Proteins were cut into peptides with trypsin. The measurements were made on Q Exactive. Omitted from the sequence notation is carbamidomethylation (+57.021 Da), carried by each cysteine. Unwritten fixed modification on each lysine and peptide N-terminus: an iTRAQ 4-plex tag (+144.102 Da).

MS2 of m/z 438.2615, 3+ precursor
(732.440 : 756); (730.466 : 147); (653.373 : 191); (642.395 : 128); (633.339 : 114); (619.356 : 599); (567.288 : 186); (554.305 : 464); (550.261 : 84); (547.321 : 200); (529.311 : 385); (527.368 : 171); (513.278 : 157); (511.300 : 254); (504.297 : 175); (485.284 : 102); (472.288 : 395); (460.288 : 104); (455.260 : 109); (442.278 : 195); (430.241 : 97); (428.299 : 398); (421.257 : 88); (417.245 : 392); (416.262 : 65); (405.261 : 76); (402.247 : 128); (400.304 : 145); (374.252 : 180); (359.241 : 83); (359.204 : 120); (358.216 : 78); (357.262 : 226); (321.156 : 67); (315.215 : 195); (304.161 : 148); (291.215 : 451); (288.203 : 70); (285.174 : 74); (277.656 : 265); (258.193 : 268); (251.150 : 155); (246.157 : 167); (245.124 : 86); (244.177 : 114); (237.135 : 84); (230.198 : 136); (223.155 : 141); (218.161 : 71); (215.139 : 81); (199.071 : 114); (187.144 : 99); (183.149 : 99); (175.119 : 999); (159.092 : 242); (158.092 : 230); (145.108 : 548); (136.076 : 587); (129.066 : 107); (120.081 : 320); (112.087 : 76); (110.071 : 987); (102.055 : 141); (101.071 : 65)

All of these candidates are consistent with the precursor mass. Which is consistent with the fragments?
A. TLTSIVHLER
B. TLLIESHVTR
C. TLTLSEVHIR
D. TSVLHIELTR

A, which is TLTSIVHLER.

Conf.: 99%
Fragment annotation:
102.055: Imm-E
110.071: Imm-H
112.087: Imm-R-NH3
145.108: whole tag
158.092: y1-NH3
175.119: y1
218.161: a1
246.157: b1
277.656: y4(2+)
304.161: y2
359.241: b2
417.245: y3
442.278: b3-H2O
460.288: b3
529.311: b4-H2O
547.321: b4
554.305: y4
642.395: b5-H2O
653.373: y5